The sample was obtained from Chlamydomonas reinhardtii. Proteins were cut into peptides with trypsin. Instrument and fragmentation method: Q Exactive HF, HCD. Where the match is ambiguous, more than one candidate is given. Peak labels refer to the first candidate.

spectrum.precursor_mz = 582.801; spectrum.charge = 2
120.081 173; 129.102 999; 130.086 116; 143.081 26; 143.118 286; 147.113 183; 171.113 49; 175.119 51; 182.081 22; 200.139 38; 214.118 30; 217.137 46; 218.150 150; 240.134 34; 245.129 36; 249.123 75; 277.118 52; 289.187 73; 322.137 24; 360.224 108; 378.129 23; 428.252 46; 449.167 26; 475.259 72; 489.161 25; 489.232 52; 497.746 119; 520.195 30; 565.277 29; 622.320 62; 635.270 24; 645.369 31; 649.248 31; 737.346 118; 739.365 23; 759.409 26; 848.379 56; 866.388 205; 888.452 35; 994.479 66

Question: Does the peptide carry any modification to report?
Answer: Nope.

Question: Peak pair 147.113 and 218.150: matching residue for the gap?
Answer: The gap is 71.037, which matches alanine (A), residue mass 71.037.

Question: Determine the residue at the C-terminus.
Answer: Lysine, i.e. K.

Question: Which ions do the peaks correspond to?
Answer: 120.081: imm. F, 129.102: y1-H2O, 130.086: y1-NH3, 143.081: internal-AA, 143.118: a2, 147.113: y1, 171.113: b2, 200.139: y2-H2O, 214.118: internal-AAA, 218.150: y2, 289.187: y3, 360.224: y4, 378.129: internal-DFD, 428.252: b4, 449.167: internal-DFDA, 489.232: y9-NH3(2+), 497.746: y9(2+), 622.320: y6, 737.346: y7, 848.379: y8-H2O, 866.388: y8, 994.479: y9

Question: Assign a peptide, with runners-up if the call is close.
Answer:
  GLKEDFDAAAK [99%]